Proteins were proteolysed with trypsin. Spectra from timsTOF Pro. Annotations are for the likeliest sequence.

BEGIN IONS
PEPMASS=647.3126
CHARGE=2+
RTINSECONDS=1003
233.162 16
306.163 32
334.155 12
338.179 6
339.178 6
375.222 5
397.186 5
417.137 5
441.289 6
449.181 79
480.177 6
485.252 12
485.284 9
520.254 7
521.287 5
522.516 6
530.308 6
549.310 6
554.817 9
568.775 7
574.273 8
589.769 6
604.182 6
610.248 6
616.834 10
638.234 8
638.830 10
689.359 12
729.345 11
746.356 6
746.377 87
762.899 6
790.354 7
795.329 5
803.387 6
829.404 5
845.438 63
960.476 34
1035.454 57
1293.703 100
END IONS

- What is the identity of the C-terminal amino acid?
  R = arginine.

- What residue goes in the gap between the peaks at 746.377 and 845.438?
  Spacing 99.061 -> valine (V), residue mass 99.068.

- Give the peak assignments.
  689.36,y6
746.38,y7
845.44,y8
960.48,y9
334.16,b2
449.18,b3
790.35,b7
729.35,y7-NH3
306.16,a2

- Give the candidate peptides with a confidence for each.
  * FWDVGGQESLR [0.99]

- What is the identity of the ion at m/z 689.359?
  The m/z 689.359 peak is y6, meaning the last 6 residues (GQESLR), charge 1+.